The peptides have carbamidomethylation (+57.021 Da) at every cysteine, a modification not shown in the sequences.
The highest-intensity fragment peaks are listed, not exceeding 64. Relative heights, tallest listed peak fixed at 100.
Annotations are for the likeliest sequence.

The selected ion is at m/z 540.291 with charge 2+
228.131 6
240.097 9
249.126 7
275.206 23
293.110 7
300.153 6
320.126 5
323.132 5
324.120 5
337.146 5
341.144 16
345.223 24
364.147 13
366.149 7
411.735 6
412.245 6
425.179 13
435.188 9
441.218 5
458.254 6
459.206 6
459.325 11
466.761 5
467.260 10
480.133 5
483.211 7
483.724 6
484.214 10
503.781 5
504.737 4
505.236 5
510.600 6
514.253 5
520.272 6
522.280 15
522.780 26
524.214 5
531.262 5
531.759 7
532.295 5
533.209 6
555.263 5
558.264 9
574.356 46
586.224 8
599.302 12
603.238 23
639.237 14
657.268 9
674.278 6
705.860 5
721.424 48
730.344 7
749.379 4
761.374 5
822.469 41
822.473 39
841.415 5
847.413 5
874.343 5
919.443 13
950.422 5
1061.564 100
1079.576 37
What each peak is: 240.097 [b2-H2O]; 275.206 [y2]; 300.153 [int(DAI)]; 341.144 [b3-H2O]; 364.147 [int(TFD)]; 411.735 [y7^2]; 435.188 [int(TFDA)]; 459.325 [y4]; 466.761 [y8-H2O^2]; 467.260 [y8-NH3^2]; 574.356 [y5]; 603.238 [b5-H2O]; 674.278 [b6-H2O]; 721.424 [y6]; 822.473 [y7]; 1079.576 [p]
Match: EQTFDAIKK
Est. probability: 99%
Modified residues: none | Matched intensity: 39% | Backbone bonds with an ion: 5 of 8 | Taxon: Caulobacter vibrioides | Neutral mass: 1078.567 Da

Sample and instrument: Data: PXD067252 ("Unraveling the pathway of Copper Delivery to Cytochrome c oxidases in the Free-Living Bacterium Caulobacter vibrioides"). The sample was taken from Caulobacter vibrioides NA1000. Recorded for this sample: strain: NA1000; material: whole cells. The peptides result from digestion with trypsin. What were the spectra measured on? timsTOF Pro.